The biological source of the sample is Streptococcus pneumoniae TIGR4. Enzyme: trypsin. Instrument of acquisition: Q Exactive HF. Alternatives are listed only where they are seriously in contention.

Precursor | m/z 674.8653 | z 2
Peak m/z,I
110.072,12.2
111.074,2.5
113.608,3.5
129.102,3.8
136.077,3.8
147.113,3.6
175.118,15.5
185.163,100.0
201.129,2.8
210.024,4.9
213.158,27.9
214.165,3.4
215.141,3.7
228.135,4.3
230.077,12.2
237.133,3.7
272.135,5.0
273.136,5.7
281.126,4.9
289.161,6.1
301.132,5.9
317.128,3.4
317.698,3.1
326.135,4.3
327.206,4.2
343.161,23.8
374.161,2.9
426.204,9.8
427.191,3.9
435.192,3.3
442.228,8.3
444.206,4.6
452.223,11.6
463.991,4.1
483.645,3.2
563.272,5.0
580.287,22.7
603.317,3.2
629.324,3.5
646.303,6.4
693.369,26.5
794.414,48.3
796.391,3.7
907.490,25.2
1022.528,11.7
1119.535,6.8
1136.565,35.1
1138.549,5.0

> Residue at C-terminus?
The residue is arginine (R).

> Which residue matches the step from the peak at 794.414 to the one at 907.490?
The spacing of 113.076 matches leucine or isoleucine (L/I), whose residue mass is 113.084.

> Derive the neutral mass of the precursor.
In daltons, 1347.716, from (m/z − 1.00728) × 2.

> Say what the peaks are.
136.077 [immonium Y], 175.118 [y_1], 185.163 [a_2], 213.158 [b_2], 215.141 [int. LT], 228.135 [int. IN], 230.077 [int. ND], 272.135 [y_2-NH3], 289.161 [y_2], 327.206 [b_3], 343.161 [int. IND], 435.192 [y_3-NH3], 442.228 [b_4], 444.206 [int. NDLT], 452.223 [y_3], 580.287 [y_4], 693.369 [y_5], 794.414 [y_6], 907.490 [y_7], 1022.528 [y_8], 1119.535 [y_9-NH3], 1136.565 [y_9]

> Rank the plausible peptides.
VINDLTIQYNR (99%)

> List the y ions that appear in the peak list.
y1, y2, y3, y4, y5, y6, y7, y8 and y9.

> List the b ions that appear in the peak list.
b2, b3 and b4.

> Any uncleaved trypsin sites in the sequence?
There are none.

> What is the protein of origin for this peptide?
ATP synthase gamma chain (atpG, Q97PT5), residues 261 to 271.